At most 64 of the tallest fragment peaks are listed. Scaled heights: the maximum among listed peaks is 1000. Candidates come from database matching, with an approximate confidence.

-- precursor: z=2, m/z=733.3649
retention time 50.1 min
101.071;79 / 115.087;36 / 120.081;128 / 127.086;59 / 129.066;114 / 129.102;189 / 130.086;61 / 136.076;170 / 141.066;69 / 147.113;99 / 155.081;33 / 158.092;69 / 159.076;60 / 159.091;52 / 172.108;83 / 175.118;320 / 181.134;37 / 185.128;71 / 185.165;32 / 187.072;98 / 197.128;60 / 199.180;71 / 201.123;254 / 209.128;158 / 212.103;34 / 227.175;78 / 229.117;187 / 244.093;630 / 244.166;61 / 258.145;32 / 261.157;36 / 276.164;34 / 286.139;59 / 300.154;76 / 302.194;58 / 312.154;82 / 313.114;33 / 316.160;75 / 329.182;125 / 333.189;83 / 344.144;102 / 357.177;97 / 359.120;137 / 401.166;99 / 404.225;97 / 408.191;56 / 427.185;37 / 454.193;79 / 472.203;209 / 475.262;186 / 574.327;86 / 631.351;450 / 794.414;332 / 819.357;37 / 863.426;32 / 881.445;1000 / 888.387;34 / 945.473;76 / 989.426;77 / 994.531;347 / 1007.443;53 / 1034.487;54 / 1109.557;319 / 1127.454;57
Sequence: AGDLDISYGVAASAR
Conf.: very strong
Modified residues: none
Elemental formula: C62H100N18O23
Calculated monoisotopic mass: 1464.7209 Da
Precursor mass error: -3.8 ppm
Share of listed intensity explained: 70%
Bond coverage: 12 of 14
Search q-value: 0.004
Source protein: Gfo/Idh/MocA-like oxidoreductase N-terminal domain-containing protein (PHATRDRAFT_49287, B7GA38)
Protein positions: 49-63
Species: Phaeodactylum tricornutum
Order not shown by the fragments: A1-G2, S13-A14
Annotation: 175.118 [y1], 333.189 [y3], 404.225 [y4], 475.262 [y5], 574.327 [y6], 631.351 [y7], 794.414 [y8], 881.445 [y9], 994.531 [y10], 1109.557 [y11], 129.066 [b2], 244.093 [b3], 357.177 [b4], 472.203 [b5], 158.092 [y1-NH3], 316.160 [y3-NH3], 454.193 [b5-H2O], 101.071 [a2], 329.182 [a4], 141.066 [AS-H2O internal], 159.076 [AS internal], 201.123 [IS internal], 229.117 [DL internal], 286.139 [GDL internal], 344.144 [DLD internal], 401.166 [GDLD internal], 136.076 [immonium Y]

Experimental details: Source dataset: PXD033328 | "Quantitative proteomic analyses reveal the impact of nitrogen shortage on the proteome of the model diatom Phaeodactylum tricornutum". Sample species: Phaeodactylum tricornutum. The enzyme used for digestion was trypsin. Note that the data were acquired on Q Exactive HF with HCD fragmentation.